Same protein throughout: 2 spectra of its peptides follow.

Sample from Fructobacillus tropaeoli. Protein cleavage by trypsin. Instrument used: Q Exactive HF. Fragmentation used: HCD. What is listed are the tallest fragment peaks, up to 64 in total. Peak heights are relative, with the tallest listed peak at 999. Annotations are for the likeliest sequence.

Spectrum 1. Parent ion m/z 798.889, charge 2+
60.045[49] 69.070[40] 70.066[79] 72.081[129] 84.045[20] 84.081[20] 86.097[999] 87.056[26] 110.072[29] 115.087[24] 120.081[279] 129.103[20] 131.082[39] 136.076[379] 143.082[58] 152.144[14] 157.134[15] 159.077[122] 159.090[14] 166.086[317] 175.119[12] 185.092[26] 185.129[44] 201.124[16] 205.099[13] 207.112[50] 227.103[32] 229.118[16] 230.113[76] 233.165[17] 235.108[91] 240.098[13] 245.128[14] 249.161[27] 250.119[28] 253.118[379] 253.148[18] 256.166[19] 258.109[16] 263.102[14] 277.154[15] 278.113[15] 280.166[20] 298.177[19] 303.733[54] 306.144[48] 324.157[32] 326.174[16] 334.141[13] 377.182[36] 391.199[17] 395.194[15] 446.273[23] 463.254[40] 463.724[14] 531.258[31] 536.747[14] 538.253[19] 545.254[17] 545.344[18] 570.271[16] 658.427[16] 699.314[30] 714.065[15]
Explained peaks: 166.086 y1 +F, 253.118 y2 +S, 324.157 y3 +A, 395.194 y4 +A, 205.099 b2 +FG, 570.271 b5 +LDH, 699.314 b6 +E, 463.724 b8^2 +IN, 545.254 b9^2 +Y, 235.108 y2-H2O, 306.144 y3-H2O, 377.182 y4-H2O, 536.747 b9-NH3^2, 115.087 AA-CO internal, 131.082 AS-CO internal, 143.082 AA internal, 157.134 IA-CO internal, 159.077 AS internal, 185.129 IA internal, 201.124 LD-CO internal, 229.118 LD internal, 230.113 AAS internal, 249.161 YI-CO internal, 250.119 NY-CO internal, 256.166 IAA internal, 277.154 YI internal, 278.113 NY internal, 391.199 INY internal, 60.045 Imm-S, 84.045 Imm-E-H2O, 86.097 Imm-L/I, 87.056 Imm-N, 110.072 Imm-H, 120.081 Imm-F, 136.076 Imm-Y
ID: FGLDHEINYIAASF (prob. 0.99)

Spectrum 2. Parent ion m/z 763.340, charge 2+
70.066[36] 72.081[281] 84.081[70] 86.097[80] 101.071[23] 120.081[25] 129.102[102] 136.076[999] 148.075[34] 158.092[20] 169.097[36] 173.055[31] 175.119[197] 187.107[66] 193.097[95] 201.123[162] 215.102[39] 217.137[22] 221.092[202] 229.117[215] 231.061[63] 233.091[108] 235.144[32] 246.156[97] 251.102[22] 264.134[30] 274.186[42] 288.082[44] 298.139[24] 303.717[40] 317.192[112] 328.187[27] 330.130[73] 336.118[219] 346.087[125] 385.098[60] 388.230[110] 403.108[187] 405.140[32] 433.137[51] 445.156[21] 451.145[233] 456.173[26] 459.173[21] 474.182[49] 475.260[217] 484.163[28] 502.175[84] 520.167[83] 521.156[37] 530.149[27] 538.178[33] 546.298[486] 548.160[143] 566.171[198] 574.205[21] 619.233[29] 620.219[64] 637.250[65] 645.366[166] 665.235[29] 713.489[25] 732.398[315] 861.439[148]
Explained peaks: 175.119 y1 +R, 246.156 y2 +A, 317.192 y3 +A, 388.230 y4 +A, 475.260 y5 +S, 546.298 y6 +A, 645.366 y7 +V, 732.398 y8 +S, 861.439 y9 +E, 221.092 b2 +YG, 336.118 b3 +D, 451.145 b4 +D, 566.171 b5 +D, 665.235 b6 +V, 158.092 y1-NH3, 433.137 b4-H2O, 548.160 b5-H2O, 193.097 a2, 538.178 a5, 637.250 a6, 169.097 SV-H2O internal, 173.055 GD internal, 187.107 SV internal, 201.123 VE-CO internal, 215.102 DV internal, 229.117 VE internal, 231.061 DD internal, 288.082 GDD internal, 330.130 DDV internal, 346.087 DDD internal, 403.108 GDDD internal, 445.156 DDDV internal, 459.173 DDVE internal, 72.081 Imm-V, 136.076 Imm-Y
ID: YGDDDVESVASAAAR (prob. 0.99)

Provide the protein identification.
Pyruvate kinase (FTRO_0020520, A0A3F3GXP2).

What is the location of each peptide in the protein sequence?
FGLDHEINYIAASF (181-194), YGDDDVESVASAAAR (351-365).

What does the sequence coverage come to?
Coverage = 29/472 residues = 6%.